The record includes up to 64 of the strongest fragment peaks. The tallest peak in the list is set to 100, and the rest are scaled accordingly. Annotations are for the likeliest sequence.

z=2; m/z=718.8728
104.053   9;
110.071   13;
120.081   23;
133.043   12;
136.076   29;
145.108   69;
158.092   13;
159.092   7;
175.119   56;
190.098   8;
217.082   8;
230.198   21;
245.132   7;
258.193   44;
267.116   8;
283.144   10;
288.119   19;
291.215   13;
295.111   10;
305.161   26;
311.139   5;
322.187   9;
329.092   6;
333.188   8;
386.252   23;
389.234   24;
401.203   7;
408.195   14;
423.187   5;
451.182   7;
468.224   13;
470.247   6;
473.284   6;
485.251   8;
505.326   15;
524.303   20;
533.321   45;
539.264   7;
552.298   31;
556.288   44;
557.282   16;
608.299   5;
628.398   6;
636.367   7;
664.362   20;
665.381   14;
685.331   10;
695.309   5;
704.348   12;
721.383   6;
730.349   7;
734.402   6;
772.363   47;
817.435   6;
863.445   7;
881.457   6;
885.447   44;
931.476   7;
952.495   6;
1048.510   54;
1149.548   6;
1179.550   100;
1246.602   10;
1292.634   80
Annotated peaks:
175.119: y1
322.187: y2
485.251: y3
556.288: y4
685.331: y5
772.363: y6
885.447: y7
1048.510: y8
1179.550: y9
258.193: b1
389.234: b2
552.298: b3
665.381: b4
881.457: b6
952.495: b7
158.092: y1-NH3
305.161: y2-NH3
468.224: y3-NH3
539.264: y4-NH3
734.402: b5-H2O
863.445: b6-H2O
230.198: a1
524.303: a3
217.082: int. SE
267.116: int. MY-CO
283.144: int. YF-CO
288.119: int. SEA
295.111: int. MY
311.139: int. YF
401.203: int. LSEA
408.195: int. MYL
451.182: int. SEAY
104.053: imm(M)
120.081: imm(F)
136.076: imm(Y)
145.108: tag ion
Sequences that fit:
#1 [+144.1021]-IMYLSEAYFR (secure, 99%)
Precursor error: +1.3 ppm
Share of listed intensity explained: 69%
Backbone bonds with an ion: 9 of 9
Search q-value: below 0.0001
Protein's organism: Mus musculus
Observed mass: 1435.731 Da
Stretches of unproven order: none

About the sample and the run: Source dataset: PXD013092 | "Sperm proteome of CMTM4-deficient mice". Taxon: Mus musculus. Conditions of this sample: material: sperm; itraq mix: Cmtm4 knockout and wild type. Digestion protease: trypsin. The instrument was Q Exactive.